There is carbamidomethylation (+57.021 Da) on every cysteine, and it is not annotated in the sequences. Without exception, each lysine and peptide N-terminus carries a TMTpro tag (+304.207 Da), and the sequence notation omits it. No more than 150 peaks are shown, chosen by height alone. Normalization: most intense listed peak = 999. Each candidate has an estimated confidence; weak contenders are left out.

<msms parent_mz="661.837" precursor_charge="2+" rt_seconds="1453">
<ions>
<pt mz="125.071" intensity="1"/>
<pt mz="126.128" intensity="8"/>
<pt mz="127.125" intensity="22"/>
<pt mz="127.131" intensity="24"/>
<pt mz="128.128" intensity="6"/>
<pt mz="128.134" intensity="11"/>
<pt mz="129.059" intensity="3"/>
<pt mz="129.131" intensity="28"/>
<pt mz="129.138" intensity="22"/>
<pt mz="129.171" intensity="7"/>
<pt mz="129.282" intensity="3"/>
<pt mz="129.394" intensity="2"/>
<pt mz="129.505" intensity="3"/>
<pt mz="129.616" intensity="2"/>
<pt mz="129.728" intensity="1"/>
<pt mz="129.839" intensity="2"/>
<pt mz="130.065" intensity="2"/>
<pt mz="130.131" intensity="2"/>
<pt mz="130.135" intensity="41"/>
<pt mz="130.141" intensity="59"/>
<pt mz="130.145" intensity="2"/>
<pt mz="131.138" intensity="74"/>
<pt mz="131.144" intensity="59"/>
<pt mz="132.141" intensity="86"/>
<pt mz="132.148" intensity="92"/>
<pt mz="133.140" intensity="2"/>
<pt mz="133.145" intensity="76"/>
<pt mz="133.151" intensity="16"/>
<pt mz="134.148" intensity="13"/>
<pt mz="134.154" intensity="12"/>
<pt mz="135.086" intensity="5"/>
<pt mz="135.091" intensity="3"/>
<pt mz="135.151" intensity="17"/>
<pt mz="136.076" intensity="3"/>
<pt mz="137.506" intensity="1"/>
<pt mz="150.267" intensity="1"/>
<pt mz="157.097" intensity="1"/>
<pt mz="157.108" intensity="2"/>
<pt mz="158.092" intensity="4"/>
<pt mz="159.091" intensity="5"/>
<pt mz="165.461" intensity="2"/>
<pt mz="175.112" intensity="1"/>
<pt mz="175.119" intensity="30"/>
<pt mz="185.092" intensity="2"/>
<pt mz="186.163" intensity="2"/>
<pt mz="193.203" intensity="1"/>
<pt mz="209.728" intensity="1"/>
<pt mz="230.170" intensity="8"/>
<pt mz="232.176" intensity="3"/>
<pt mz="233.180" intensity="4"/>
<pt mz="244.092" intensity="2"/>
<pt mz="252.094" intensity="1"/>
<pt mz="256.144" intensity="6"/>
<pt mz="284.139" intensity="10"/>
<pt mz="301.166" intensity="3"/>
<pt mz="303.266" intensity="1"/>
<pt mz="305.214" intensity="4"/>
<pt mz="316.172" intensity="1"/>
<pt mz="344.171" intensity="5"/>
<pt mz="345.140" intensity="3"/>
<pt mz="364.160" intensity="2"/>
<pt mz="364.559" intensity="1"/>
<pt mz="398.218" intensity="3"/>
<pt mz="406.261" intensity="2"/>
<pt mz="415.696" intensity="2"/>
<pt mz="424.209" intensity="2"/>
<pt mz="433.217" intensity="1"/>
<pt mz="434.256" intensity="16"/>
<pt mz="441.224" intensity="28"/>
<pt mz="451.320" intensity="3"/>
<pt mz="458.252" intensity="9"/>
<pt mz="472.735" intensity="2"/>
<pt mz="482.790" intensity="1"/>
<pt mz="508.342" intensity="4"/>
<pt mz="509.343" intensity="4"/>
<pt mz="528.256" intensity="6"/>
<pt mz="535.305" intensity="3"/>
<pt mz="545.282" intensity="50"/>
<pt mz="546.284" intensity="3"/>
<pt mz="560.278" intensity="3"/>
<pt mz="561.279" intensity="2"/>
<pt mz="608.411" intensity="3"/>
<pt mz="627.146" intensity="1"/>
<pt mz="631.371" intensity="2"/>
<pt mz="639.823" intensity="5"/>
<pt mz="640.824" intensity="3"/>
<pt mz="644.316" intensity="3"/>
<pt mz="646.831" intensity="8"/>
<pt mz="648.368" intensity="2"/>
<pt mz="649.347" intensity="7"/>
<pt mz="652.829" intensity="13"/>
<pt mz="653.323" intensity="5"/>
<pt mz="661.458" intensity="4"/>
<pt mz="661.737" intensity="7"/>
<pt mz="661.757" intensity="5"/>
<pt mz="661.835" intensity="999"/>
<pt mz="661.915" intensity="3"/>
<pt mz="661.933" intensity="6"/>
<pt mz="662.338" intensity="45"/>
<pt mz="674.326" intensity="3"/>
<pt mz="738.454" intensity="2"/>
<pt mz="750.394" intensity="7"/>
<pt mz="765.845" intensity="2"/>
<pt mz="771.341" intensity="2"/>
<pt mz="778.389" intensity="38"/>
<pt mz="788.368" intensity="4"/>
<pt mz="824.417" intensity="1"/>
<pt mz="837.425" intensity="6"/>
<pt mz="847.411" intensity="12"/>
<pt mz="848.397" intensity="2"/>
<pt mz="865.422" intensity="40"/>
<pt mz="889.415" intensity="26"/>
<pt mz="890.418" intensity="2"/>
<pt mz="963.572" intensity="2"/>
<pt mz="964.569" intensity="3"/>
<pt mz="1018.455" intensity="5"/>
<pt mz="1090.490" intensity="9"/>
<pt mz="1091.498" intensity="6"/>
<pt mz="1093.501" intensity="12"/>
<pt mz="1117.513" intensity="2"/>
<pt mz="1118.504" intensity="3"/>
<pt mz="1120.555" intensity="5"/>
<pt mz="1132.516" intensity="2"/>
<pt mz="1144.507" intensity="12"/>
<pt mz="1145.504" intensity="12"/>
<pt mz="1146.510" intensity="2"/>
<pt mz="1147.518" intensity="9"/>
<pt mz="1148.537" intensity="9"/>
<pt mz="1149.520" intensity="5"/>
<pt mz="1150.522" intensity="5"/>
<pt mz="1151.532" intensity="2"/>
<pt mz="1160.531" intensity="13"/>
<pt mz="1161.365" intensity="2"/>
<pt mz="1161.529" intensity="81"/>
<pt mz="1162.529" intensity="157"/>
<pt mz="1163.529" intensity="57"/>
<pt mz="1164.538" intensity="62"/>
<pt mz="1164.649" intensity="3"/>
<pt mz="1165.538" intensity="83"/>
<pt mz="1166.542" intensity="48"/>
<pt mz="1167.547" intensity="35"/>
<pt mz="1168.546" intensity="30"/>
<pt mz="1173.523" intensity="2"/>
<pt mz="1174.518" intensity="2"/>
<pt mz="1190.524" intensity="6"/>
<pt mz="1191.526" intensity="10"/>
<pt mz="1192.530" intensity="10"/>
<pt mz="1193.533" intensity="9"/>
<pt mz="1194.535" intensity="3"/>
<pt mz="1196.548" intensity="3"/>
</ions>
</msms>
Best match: ETNESPWR (99%)
Mods: only the fixed ones
Calculated monoisotopic mass: 1321.6587 Da
Explained intensity: 70%
Bonds covered: 6 of 7
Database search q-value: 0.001
Protein match: Glucocorticoid receptor (Nr3c1, P06537)
Position in protein: 225-232
Organism: Mus musculus
Precursor neutral mass: 1321.659 Da
Residues whose order the peaks leave open: P6-W7
Annotated peaks: 126.128: tag reporter, 127.125: tag reporter, 127.131: tag reporter, 128.128: tag reporter, 128.134: tag reporter, 129.131: tag reporter, 129.138: tag reporter, 130.131: tag reporter, 130.135: tag reporter, 130.141: tag reporter, 130.145: tag reporter, 131.138: tag reporter, 131.144: tag reporter, 132.141: tag reporter, 132.148: tag reporter, 133.140: tag reporter, 133.145: tag reporter, 133.151: tag reporter, 134.148: tag reporter, 134.154: tag reporter, 135.151: tag reporter, 157.108: y1-H2O+, 158.092: y1-NH3+, 159.091: immonium W, 175.119: y1+, 305.214: intact tag, 344.171: y2-NH3+, 345.140: int(TNE), 406.261: a1+, 434.256: b1+, 441.224: y3-NH3+, 458.252: y3+, 528.256: y4-NH3+, 535.305: b2+, 545.282: y4+, 546.284: y4+ M+1, 649.347: b3+, 652.829: precursor-H2O++, 653.323: precursor-NH3++, 661.835: precursor++, 662.338: precursor++ M+1, 674.326: y5+, 750.394: a4+, 771.341: y6-NH3+, 778.389: b4+, 788.368: y6+, 837.425: a5+, 847.411: b5-H2O+, 848.397: b5-NH3+, 865.422: b5+, 889.415: y7+, 890.418: y7+ M+1

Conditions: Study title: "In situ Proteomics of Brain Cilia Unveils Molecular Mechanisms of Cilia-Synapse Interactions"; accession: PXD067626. The sample was taken from Mus musculus. The peptides come from proteins digested with trypsin. Precursor fragmentation: HCD.